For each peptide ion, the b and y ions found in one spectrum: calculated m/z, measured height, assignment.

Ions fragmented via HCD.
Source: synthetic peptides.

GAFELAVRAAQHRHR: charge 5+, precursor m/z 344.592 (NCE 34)
175.119 / 1000 "y1"
401.231 / 647 "y10 3+"
438.925 / 400 "y11 3+"
481.940 / 292 "y12 3+"
312.178 / 234 "y2"
129.066 / 206 "b2"
438.239 / 204 "y7 2+"
377.552 / 164 "y9 3+"
557.804 / 133 "b11 2+"
344.529 / 78 "y8 3+"
276.134 / 70 "b3"
402.720 / 64 "y6 2+"
303.173 / 61 "y4 2+"
234.643 / 26 "y3 2+"
605.338 / 22 "y4"
601.342 / 21 "y10 2+"
245.137 / 20 "y5 3+"
367.202 / 19 "y5 2+"
405.177 / 14 "b4"
468.279 / 12 "y3"
156.593 / 9 "y2 2+"

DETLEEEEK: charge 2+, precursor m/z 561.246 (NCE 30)
877.415 / 1000 "y7"
663.283 / 688 "y5"
245.077 / 659 "b2"
776.367 / 582 "y6"
534.241 / 259 "y4"
346.124 / 236 "b3"
276.155 / 135 "y2"
147.113 / 100 "y1"
405.198 / 78 "y3"
439.211 / 47 "y7 2+"
388.687 / 34 "y6 2+"
459.209 / 10 "b4"

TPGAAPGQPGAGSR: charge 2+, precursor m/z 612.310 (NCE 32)
826.417 / 1000 "y9"
544.284 / 233 "y6"
561.786 / 226 "y13 2+"
897.454 / 200 "y10"
327.166 / 186 "b4"
1025.512 / 163 "y12"
398.203 / 149 "b5"
413.712 / 137 "y9 2+"
199.108 / 114 "b2"
256.129 / 107 "b3"
729.364 / 74 "y8"
968.491 / 59 "y11"
680.336 / 56 "b8"
449.230 / 56 "y10 2+"
175.119 / 46 "y1"

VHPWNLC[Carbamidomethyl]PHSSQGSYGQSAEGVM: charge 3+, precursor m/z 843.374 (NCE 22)
1140.498 / 1000 "b21 2+"
968.431 / 375 "b17 2+"
1111.987 / 355 "b20 2+"
1190.032 / 317 "b22 2+"
1047.466 / 227 "b19 2+"
150.058 / 183 "y1"
875.891 / 140 "b15 2+"
1011.947 / 120 "b18 2+"
237.135 / 92 "b2"
794.360 / 51 "b14 2+"
249.127 / 49 "y2"
306.148 / 42 "y3"
722.333 / 37 "b12 2+"
778.340 / 36 "y8"

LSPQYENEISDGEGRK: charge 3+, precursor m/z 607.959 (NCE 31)
811.376 / 1000 "y14 2+"
748.358 / 988 "y7"
698.821 / 530 "y12 2+"
546.299 / 362 "y5"
762.850 / 281 "y13 2+"
201.123 / 262 "b2"
661.326 / 225 "y6"
374.683 / 186 "y7 2+"
273.653 / 161 "y5 2+"
861.442 / 148 "y8"
854.892 / 129 "y15 2+"
431.225 / 95 "y8 2+"
147.113 / 91 "y1"
360.235 / 86 "y3"
1104.528 / 58 "y10"
1396.634 / 50 "y12"
552.768 / 48 "y10 2+"
990.485 / 34 "y9"
617.289 / 33 "y11 2+"
331.167 / 29 "y6 2+"

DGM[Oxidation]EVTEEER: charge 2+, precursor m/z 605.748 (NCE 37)
663.294 / 1000 "y5"
891.405 / 503 "y7"
762.363 / 490 "y6"
320.091 / 262 "b3"
304.162 / 248 "y2"
175.119 / 178 "y1"
562.247 / 154 "y4"
433.204 / 140 "y3"
449.134 / 90 "b4"
173.056 / 64 "b2"

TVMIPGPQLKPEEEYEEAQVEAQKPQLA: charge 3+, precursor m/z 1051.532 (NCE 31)
332.164 / 1000 "b3"
201.123 / 975 "b2"
428.250 / 372 "y4"
556.345 / 258 "y5"
1354.674 / 243 "y24 2+"
884.484 / 223 "y8"
755.441 / 167 "y7"
983.552 / 141 "y9"
445.248 / 92 "b4"
1182.648 / 74 "y11"
684.404 / 61 "y6"
1111.611 / 49 "y10"
1311.690 / 37 "y12"
1021.493 / 30 "b18 2+"
1411.216 / 26 "y25 2+"
203.139 / 23 "y2"
331.198 / 21 "y3"

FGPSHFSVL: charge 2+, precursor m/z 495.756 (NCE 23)
859.410 / 1000 "b8"
393.711 / 764 "y7 2+"
132.102 / 763 "y1"
760.341 / 447 "b7"
843.436 / 412 "y8"
786.414 / 378 "y7"
430.208 / 345 "b8 2+"
205.097 / 310 "b2"
231.170 / 220 "y2"
380.674 / 186 "b7 2+"
526.241 / 131 "b5"
673.309 / 120 "b6"
422.222 / 84 "y8 2+"
602.330 / 45 "y5"
465.271 / 41 "y4"
689.362 / 31 "y6"
318.202 / 24 "y3"
337.158 / 17 "b6 2+"

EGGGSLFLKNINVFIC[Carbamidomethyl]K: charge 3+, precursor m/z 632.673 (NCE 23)
698.394 / 1000 "y11 2+"
780.407 / 827 "y6"
567.296 / 750 "y4"
568.318 / 479 "y9 2+"
624.860 / 479 "y10 2+"
666.364 / 425 "y5"
754.937 / 383 "y12 2+"
420.228 / 192 "y3"
855.474 / 176 "y15 2+"
307.143 / 151 "y2"
798.453 / 129 "y13 2+"
883.985 / 91 "y16 2+"
447.249 / 90 "y7 2+"
1007.534 / 84 "y8"
390.707 / 65 "y6 2+"
893.491 / 62 "y7"
826.963 / 60 "y14 2+"
147.113 / 60 "y1"
333.686 / 54 "y5 2+"
502.264 / 39 "b10 2+"
187.071 / 38 "b2"
284.152 / 32 "y4 2+"
1003.521 / 31 "b10"
615.828 / 30 "b12 2+"
665.362 / 27 "b13 2+"
501.230 / 24 "b6"
761.383 / 11 "b8"
889.478 / 11 "b9"
558.806 / 10 "b11 2+"
388.146 / 9 "b5"
301.114 / 7 "b4"
244.093 / 6 "b3"

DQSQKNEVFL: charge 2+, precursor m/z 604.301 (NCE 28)
279.170 / 1000 "y2"
929.432 / 621 "b8"
830.364 / 426 "b7"
244.093 / 325 "b2"
415.686 / 250 "b7 2+"
132.102 / 153 "y1"
964.510 / 115 "y8"
587.278 / 91 "b5"
465.220 / 68 "b8 2+"
1076.501 / 65 "b9"
749.419 / 54 "y6"
459.183 / 50 "b4"
701.321 / 46 "b6"
331.125 / 41 "b3"
538.754 / 25 "b9 2+"
351.164 / 14 "b6 2+"
378.239 / 11 "y3"

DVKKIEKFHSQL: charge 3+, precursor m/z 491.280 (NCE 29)
629.369 / 1000 "y10 2+"
563.324 / 714 "b9 2+"
132.102 / 568 "y1"
670.870 / 473 "b11 2+"
606.840 / 441 "b10 2+"
565.322 / 349 "y9 2+"
215.103 / 305 "b2"
260.160 / 149 "y2"
347.193 / 145 "y3"
421.261 / 128 "b7 2+"
471.293 / 110 "b4"
631.320 / 102 "y5"
484.251 / 95 "y4"
759.415 / 89 "y6"
584.377 / 81 "b5"
501.274 / 75 "y8 2+"
1001.541 / 71 "y8"
713.419 / 58 "b6"
888.457 / 56 "y7"
678.904 / 55 "y11 2+"
380.211 / 54 "y6 2+"
494.795 / 54 "b8 2+"
357.213 / 43 "b6 2+"
444.732 / 42 "y7 2+"
343.198 / 37 "b3"
292.692 / 24 "b5 2+"
1129.636 / 24 "y9"
988.583 / 21 "b8"

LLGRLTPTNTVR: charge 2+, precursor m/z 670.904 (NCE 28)
175.119 / 1000 "y1"
687.378 / 755 "y6"
1166.689 / 521 "b11"
901.510 / 489 "y8"
788.426 / 423 "y7"
440.298 / 344 "b4"
654.430 / 304 "b6"
1067.621 / 213 "b10"
557.820 / 151 "y10 2+"
227.175 / 142 "b2"
553.382 / 138 "b5"
966.573 / 109 "b9"

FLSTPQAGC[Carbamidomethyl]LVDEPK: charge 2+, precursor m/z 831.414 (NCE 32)
1213.588 / 1000 "y11"
607.298 / 699 "y11 2+"
261.160 / 479 "b2"
988.477 / 474 "y9"
917.440 / 358 "y8"
244.166 / 353 "y2"
1401.668 / 228 "y13"
488.235 / 152 "y4"
1116.535 / 117 "y10"
348.192 / 112 "b3"
587.304 / 99 "y5"
373.208 / 79 "y3"
700.388 / 78 "y6"
860.418 / 67 "y7"
657.822 / 66 "y12 2+"
1314.636 / 65 "y12"
147.113 / 28 "y1"
558.771 / 12 "y10 2+"
1514.752 / 8 "y14"

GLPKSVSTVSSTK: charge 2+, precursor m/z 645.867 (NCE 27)
560.814 / 1000 "y11 2+"
895.473 / 171 "y9"
1120.621 / 52 "y11"
709.373 / 48 "y7"
808.441 / 33 "y8"
1023.568 / 30 "y10"
422.225 / 30 "y4"
171.113 / 20 "b2"
512.288 / 20 "y10 2+"
622.341 / 15 "y6"
248.160 / 15 "y2"
147.113 / 14 "y1"
483.293 / 14 "b5"
582.361 / 12 "b6"
335.193 / 11 "y3"
617.356 / 9 "y12 2+"
268.166 / 8 "b3"
521.293 / 7 "y5"
1144.621 / 7 "b12"